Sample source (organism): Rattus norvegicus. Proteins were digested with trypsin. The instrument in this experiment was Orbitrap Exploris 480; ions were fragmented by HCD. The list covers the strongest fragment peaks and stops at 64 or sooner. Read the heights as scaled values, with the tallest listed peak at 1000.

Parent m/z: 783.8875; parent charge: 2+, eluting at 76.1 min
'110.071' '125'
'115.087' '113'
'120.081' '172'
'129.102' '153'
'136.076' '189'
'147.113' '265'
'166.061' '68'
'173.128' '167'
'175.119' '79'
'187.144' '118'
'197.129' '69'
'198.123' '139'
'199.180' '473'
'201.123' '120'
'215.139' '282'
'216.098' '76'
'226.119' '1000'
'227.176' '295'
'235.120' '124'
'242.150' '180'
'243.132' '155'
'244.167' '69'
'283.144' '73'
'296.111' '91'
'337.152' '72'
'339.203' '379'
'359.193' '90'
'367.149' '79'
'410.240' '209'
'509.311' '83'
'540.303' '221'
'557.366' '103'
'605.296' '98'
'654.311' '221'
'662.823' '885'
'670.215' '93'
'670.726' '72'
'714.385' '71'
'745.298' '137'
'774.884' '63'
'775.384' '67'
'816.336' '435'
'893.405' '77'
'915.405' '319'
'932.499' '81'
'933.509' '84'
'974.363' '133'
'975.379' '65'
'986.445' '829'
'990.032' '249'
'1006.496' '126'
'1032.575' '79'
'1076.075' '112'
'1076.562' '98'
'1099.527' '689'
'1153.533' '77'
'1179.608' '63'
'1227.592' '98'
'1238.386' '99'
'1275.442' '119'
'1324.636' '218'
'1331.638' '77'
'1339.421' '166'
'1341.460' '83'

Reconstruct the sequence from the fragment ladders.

The 2+ precursor at m/z 783.8875 corresponds to a neutral mass of 1565.760 Da.

For the y series, read from the C-terminus and start from water plus a proton (19.018):
y1 147.113: +128.095 = K
y2 296.111: +148.998 = C(+45.99)
y3 367.149: +71.038 = A
y(n) 745.298: +378.149 = an unresolved gap
y(n) 816.336: +71.038 = A
y(n) 915.405: +99.069 = V
y(n) 986.445: +71.040 = A
y(n) 1099.527: +113.082 = L/I
y(n) 1227.592: +128.065 = Q
y(n) 1324.636: +97.044 = P
From the last y ion up to MH+: 242.13 = tentatively E + L/I, or K + N, order unknown

These singly charged ions give only part of the sequence: (242.13 Da)PQLAVA(378.149 Da)AC[Methylthio]K. Leu and Ile weigh the same, so both are written L.

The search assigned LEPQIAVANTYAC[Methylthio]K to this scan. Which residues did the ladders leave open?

Gap 242.13 -> LE (242.127)
Gap 378.149 -> NTY (378.154)
The whole peptide comes to 1565.758 Da, against 1565.760 measured.

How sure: 0.99
Matched peaks: 129.102 (y1-18); 136.076 (imm(Y)); 147.113 (y1); 198.123 (internal-PQ-28); 215.139 (a2); 216.098 (internal-NT); 226.119 (internal-PQ); 242.150 (internal-QI); 243.132 (b2); 296.111 (y2); 339.203 (internal-PQI); 367.149 (y3); 410.240 (internal-PQIA); 509.311 (internal-PQIAV); 605.296 (y11-18^2); 654.311 (y12-17^2); 662.823 (y12^2); 745.298 (y6); 774.884 (precursor-18^2); 775.384 (precursor-18^2+i); 816.336 (y7); 915.405 (y8); 986.445 (y9); 1099.527 (y10); 1227.592 (y11); 1324.636 (y12)